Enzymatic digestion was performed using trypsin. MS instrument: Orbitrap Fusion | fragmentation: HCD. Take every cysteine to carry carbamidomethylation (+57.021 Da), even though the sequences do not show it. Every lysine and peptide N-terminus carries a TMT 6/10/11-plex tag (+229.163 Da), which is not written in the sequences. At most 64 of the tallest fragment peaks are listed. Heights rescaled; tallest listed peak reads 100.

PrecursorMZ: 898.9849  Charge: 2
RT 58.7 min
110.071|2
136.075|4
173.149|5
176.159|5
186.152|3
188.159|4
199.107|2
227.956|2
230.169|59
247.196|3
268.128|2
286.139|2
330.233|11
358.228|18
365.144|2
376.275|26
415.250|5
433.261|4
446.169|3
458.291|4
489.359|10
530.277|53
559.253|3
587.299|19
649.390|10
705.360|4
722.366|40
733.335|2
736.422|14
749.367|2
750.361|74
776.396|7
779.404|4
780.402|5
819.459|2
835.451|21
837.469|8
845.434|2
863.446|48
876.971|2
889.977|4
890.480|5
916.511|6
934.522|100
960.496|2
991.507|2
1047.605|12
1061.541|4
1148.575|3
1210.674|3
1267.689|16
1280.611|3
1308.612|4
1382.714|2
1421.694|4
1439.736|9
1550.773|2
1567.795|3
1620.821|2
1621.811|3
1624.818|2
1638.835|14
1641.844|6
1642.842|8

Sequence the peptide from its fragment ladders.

Neutral precursor mass: 1795.955 Da, from m/z 898.9849 at charge 2+.

Starting from water plus a proton (19.018), the y series reads from the C-terminus:
y1 376.275: +357.257 = K(+229.16)
y2 489.359: +113.084 = L/I
y3 649.390: +160.031 = C(+57.02)
y4 736.422: +87.032 = S
y5 837.469: +101.047 = T
y6 934.522: +97.053 = P
y7 1047.605: +113.083 = L/I
y8 1210.674: +163.069 = Y
y9 1267.689: +57.015 = G
y10 1382.714: +115.025 = a mass that would fit D
y11 1439.736: +57.022 = G
Taking the last y ion from MH+ leaves 357.23 = Q with the terminal +229.16

b-ion series, N-terminus onward, starting at 1.007 (a proton):
b1 358.228: +357.221 = Q with the terminal +229.16
b2 415.250: +57.022 = G
b3 530.277: +115.027 = a mass that would fit D
b4 587.299: +57.022 = G
b5 750.361: +163.062 = Y
b6 863.446: +113.085 = L/I
b7 960.496: +97.050 = P
b8 1061.541: +101.045 = T
b9 1148.575: +87.034 = S
b10 1308.612: +160.037 = C(+57.02)
b11 1421.694: +113.082 = L/I
Last b ion to MH+ minus water: 357.26 = K(+229.16)

From these steps alone: QG(115.027 Da)GYLPTSCLK. I and L are not distinguished.

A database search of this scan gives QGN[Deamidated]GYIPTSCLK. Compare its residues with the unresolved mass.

- N[Deamidated]: calculated 115.027, observed 115.027
Whole peptide: calculated 1795.954 Da, measured 1795.955.

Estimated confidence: 0.99
Explained peaks: 376.275 (y1+), 489.359 (y2+), 649.390 (y3+), 736.422 (y4+), 837.469 (y5+), 934.522 (y6+), 1047.605 (y7+), 1210.674 (y8+), 1267.689 (y9+), 1382.714 (y10+), 1439.736 (y11+), 358.228 (b1+), 415.250 (b2+), 530.277 (b3+), 587.299 (b4+), 750.361 (b5+), 863.446 (b6+), 960.496 (b7+), 1061.541 (b8+), 1148.575 (b9+), 1308.612 (b10+), 1421.694 (b11+), 819.459 (y5-H2O+), 916.511 (y6-H2O+), 733.335 (b5-NH3+), 845.434 (b6-H2O+), 330.233 (a1+), 722.366 (a5+), 835.451 (a6+), 1280.611 (a10+), 889.977 (parent-H2O++), 199.107 (int PT), 268.128 (int PTS-H2O), 286.139 (int PTS), 446.169 (int PTSC), 559.253 (int PTSCL), 136.075 (immonium Y), 230.169 (intact tag), 890.480 (parent-H2O++ isotope)